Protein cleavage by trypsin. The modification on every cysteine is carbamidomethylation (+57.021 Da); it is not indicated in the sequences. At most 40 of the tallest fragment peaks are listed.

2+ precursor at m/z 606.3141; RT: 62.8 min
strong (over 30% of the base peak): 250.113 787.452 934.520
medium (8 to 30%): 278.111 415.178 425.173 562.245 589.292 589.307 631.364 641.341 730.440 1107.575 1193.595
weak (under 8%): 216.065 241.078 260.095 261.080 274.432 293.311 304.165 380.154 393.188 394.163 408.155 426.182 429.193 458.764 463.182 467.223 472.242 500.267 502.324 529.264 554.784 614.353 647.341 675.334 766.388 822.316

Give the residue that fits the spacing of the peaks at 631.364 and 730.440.
The gap is 99.076, which matches valine (V), residue mass 99.068.

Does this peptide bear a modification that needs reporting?
The answer is no.

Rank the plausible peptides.
1. NYFGVEELLK 99%

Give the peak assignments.
y4 at 502.324, y5 +E at 631.364, y6 +V at 730.440, y7 +G at 787.452, y8 +F at 934.520, b2 +NY at 278.111, y8-18(2+) at 458.764, b3-17 at 408.155, b7-17 at 822.316, int FGV at 304.165, int GVEE at 415.178

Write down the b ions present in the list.
b2.